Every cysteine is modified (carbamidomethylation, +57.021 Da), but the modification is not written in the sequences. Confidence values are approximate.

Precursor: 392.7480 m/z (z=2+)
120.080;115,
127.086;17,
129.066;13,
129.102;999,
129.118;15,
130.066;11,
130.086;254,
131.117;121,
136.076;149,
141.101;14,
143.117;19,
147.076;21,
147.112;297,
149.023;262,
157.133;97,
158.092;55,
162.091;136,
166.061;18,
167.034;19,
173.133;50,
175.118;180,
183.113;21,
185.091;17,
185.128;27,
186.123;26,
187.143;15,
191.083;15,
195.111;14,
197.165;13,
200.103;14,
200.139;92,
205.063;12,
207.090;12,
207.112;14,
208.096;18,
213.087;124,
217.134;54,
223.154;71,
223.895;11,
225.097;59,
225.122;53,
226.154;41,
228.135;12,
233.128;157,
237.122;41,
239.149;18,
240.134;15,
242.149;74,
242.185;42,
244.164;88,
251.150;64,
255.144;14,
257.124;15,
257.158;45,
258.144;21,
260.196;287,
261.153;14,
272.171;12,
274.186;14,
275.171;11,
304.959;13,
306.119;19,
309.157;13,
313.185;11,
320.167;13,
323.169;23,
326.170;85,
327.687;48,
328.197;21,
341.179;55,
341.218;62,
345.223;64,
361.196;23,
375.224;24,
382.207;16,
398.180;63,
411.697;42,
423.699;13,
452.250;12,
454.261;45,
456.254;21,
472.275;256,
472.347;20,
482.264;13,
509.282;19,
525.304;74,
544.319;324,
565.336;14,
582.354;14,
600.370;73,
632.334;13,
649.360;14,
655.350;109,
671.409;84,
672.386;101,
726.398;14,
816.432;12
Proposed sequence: LAKPDLK (99%)
Mods: none
Theoretical neutral mass: 783.4854 Da
Precursor mass error: -5.1 ppm
Observed mass: 783.481 Da
Stretches of unproven order: none
Ion assignments: y1-H2O+ 129.10, y1-NH3+ 130.09, y1+ 147.11, a2+ 157.13, b2+ 185.13, y2-H2O+ 242.19, y2+ 260.20, int(PDL) 326.17, int(KPD) 341.18, y3+ 375.22, y4-H2O+ 454.26, y4+ 472.28, b5+ 525.30, y5-H2O+ 582.35, y5+ 600.37, y6+ 671.41

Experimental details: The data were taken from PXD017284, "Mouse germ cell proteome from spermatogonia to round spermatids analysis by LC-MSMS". The sample was sourced from Mus musculus. Conditions of this sample: material: male germ cells; fraction: fraction 3. Cleaved with trypsin. Instrument: Q Exactive HF; fragmentation: HCD.